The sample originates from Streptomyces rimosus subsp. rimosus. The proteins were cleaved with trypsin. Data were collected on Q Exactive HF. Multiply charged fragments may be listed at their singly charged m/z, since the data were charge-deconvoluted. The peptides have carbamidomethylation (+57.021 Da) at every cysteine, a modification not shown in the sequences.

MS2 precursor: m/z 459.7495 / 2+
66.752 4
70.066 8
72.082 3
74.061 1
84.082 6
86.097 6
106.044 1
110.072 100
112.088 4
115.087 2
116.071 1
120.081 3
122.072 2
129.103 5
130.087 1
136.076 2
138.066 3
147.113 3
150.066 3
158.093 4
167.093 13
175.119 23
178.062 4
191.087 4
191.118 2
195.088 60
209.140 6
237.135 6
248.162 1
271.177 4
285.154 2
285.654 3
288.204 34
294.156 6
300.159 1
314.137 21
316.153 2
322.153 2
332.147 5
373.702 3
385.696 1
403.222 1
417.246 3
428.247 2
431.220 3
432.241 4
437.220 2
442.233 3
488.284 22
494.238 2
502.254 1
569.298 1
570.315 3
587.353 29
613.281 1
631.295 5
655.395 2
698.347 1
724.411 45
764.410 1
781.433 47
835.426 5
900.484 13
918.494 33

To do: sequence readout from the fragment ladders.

Given a precursor m/z of 459.7495 and a charge of 2+, the neutral mass equals 917.484 Da.

Start at 19.018 (water plus a proton) and follow the y series from the C-terminus:
y1 175.119: +156.101 = R
y2 288.204: +113.085 = L/I
y3 417.246: +129.042 = E
y4 488.284: +71.038 = A
y5 587.353: +99.069 = V
y6 724.411: +137.058 = H
y7 781.433: +57.022 = G
Remainder from the last y ion to MH+: 137.06 = H

The b series goes from the N-terminus, and its starting value is a proton (1.007):
b2 195.088: +194.081 = a gap, perhaps G + H
b3 332.147: +137.059 = H
b4 431.220: +99.073 = V
b5 502.254: +71.034 = A
b6 631.295: +129.041 = E
Last b ion to MH+ minus water: 269.19 = a gap, perhaps L/I + R

The spectrum is assigned to HGHVAELR, calculated mass 917.483 Da. The steps do not tell L from I, so the letters chosen there are not shown by the ladders.

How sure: very strong
Fragment ions: imm(H) at 110.072; b2 at 195.088; y7 at 781.433; y6 at 724.411; y2 at 288.204; p at 918.494; y5 at 587.353; y1 at 175.119; y4 at 488.284; b3-H2O at 314.137; a2 at 167.093; imm(L/I) at 86.097; internal-HV-CO at 209.140; internal-HV at 237.135; internal-GHV at 294.156; b3 at 332.147; b6 at 631.295; y1-NH3 at 158.093; imm(R-NH3) at 112.088; y2-NH3 at 271.177; b4 at 431.220; imm(V) at 72.082; y3 at 417.246; b6 2+ at 316.153; a4 at 403.222; b5 at 502.254; b6-H2O at 613.281; y7-NH3 at 764.410